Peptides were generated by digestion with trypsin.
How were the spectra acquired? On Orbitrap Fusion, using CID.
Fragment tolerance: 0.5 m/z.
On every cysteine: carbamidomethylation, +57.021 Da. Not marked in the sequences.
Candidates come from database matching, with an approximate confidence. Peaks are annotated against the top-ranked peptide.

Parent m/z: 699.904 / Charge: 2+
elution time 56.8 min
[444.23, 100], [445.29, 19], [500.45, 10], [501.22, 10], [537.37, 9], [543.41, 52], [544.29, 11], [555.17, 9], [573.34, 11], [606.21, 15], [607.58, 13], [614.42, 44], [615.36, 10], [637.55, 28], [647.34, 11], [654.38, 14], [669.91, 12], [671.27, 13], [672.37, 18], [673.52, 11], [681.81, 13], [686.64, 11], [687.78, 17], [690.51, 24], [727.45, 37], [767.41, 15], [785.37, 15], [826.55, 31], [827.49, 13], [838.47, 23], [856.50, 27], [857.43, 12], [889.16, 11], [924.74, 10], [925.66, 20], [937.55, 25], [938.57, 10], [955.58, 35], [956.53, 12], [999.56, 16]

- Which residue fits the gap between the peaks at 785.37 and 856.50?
  The gap amounts to 71.13; the matching residue is alanine (A) at residue mass 71.04.

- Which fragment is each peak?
  444.23 → y4
543.41 → y5 +V
614.42 → y6 +A
727.45 → y7 +L
826.55 → y8 +V
925.66 → y9 +V
573.34 → b6
672.37 → b7 +V
785.37 → b8 +L
856.50 → b9 +A
955.58 → b10 +V
654.38 → b7-H2O
767.41 → b8-H2O
838.47 → b9-H2O
937.55 → b10-H2O
445.29 → y4 M+1
544.29 → y5 M+1
615.36 → y6 M+1
827.49 → y8 M+1
857.43 → b9 M+1
938.57 → b10-H2O M+1
956.53 → b10 M+1

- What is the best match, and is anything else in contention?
  TSVGEVVLAVPAEK
How sure: confident
Could also be: none found